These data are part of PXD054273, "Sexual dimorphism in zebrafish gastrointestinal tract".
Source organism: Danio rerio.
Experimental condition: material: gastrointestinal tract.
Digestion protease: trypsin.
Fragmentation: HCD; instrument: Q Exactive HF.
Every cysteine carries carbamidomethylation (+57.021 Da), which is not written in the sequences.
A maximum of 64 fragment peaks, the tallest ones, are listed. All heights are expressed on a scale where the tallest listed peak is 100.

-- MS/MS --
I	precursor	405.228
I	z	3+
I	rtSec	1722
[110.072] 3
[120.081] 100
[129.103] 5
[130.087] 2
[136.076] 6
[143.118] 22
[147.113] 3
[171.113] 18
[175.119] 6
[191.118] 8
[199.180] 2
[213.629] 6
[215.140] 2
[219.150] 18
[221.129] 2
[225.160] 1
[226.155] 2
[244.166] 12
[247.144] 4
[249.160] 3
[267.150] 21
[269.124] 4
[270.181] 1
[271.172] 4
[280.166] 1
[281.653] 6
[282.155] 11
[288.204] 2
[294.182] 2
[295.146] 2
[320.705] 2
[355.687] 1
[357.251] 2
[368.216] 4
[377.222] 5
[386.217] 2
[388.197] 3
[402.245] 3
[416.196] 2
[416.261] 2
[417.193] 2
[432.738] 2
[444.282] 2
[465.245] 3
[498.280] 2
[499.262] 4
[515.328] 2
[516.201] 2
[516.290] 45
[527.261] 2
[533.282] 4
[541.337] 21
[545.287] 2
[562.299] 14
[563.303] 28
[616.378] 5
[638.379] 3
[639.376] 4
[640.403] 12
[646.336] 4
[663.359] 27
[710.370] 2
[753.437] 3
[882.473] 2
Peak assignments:
  175.119 y1
  416.261 y3
  515.328 y4
  616.378 y5
  753.437 y6
  377.222 y6++
  882.473 y7
  498.280 y8++
  368.216 y6-H2O++
  432.738 y7-H2O++
  563.303 y9-NH3++
  191.118 a2
  527.261 internal-FIEH
  110.072 imm H
  120.081 imm F
Top hit: AFIEHTVLQR
How sure: very likely
Next best: -
Chemical formula: C55H88N16O15 | Protein: Acyl-coenzyme A oxidase (acox3, A0A8M1PGE7) | Termini: one end was not made by the enzyme | Residues whose order the peaks leave open: A1-F2, L8-Q9